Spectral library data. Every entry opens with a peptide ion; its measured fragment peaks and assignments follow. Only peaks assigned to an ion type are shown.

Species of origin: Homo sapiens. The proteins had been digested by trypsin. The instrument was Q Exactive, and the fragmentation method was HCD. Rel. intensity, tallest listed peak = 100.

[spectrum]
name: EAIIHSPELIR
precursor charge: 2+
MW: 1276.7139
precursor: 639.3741
# Peak m/z	rel. int.	annotation
102.056	31	a1
110.073	47	imm H
173.095	15	a2
175.121	77	y1
201.091	76	b2
288.208	21	y2
314.175	63	b3
401.294	18	y3
417.237	30	y7-H2O^2
426.242	51	y7^2
482.790	20	y8^2
546.302	14	b5-H2O
564.312	21	b5
627.389	53	y5
630.367	49	precursor-H2O^2
630.860	51	precursor-NH3^2
651.349	16	b6
714.423	86	y6
851.482	100	y7
964.555	28	y8
Confidence: very strong

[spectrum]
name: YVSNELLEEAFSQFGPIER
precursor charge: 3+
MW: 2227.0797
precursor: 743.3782
# Peak m/z	rel. int.	annotation
175.122	26	y1
235.147	32	a2
263.142	13	b2
372.184	19	LEE internal
514.305	38	y4
571.327	100	y5
593.269	11	b5
706.351	12	b6
718.395	90	y6
829.436	14	y7-NH3
846.458	33	y7
916.461	10	y8-NH3
933.490	65	y8
948.477	11	b8
1077.528	11	b9
1080.550	44	y9
1151.580	12	y10
Confidence: very strong

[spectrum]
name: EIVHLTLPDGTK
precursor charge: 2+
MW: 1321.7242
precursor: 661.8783
# Peak m/z	rel. int.	annotation
102.056	16	a1
110.073	51	imm H
129.104	100	y1-H2O
130.088	18	y1-NH3
147.115	40	y1
215.143	31	a2
243.137	27	b2
248.165	10	y2
305.187	26	y3
420.216	18	y4
461.259	13	b4-H2O
479.262	18	b4
491.279	33	y9^2
517.272	32	y5
540.814	10	y10^2
592.341	10	b5
630.364	11	y6
652.874	24	precursor-H2O^2
653.363	12	precursor-NH3^2
731.400	32	y7
844.488	37	y8
981.539	18	y9
Confidence: very strong